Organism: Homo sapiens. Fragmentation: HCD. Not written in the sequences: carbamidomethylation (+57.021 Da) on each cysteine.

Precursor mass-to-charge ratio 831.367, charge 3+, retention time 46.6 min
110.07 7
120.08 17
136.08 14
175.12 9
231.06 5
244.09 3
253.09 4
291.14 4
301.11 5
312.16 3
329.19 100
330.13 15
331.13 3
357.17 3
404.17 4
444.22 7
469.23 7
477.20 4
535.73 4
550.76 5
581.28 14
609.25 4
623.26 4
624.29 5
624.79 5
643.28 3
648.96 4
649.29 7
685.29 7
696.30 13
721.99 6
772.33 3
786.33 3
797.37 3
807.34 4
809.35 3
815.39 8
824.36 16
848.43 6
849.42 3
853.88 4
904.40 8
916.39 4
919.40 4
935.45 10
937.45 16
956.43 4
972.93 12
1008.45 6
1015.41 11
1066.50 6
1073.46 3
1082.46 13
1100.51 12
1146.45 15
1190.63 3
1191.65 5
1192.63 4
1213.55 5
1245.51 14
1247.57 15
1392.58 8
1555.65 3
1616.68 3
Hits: {"DDVFAHTDNMVFYLQDHDPGR": "very strong"}
Molecular formula: C109H154N30O36S
Calculated monoisotopic mass: 2491.0863 Da
Bonds covered: 17 of 20
Protein: N-acetyllactosaminide beta-1,3-N-acetylglucosaminyltransferase 3 (B3GNT3, Q9Y2A9)
Location: 211-231
Species: Homo sapiens
Measured neutral mass: 2491.079 Da
Order taken from the database: D8-N9, P19-G20
Assigned peaks: immonium H at 110.07; immonium F at 120.08; immonium Y at 136.08; y1+ at 175.12; b2+ at 231.06; int. QD at 244.09; int. DH at 253.09; y5++ at 291.14; y3-NH3+ at 312.16; y3+ at 329.19; b3+ at 330.13; int. LQD at 357.17; y7-NH3++ at 404.17; y4+ at 444.22; y8++ at 469.23; b4+ at 477.20; y9++ at 550.76; y5+ at 581.28; b11++ at 623.26; y10++ at 624.29; y10++ 13C at 624.79; b6+ at 685.29; y6+ at 696.30; b7+ at 786.33; y7-NH3+ at 807.34; y7+ at 824.36; y14++ at 853.88; y15++ at 904.40; y8+ at 937.45; y16++ at 972.93; y17++ at 1008.45; b9+ at 1015.41; b18-H2O++ at 1073.46; b18++ at 1082.46; y9+ at 1100.51; b10+ at 1146.45; b11+ at 1245.51; y10+ at 1247.57; b12+ at 1392.58; b13+ at 1555.65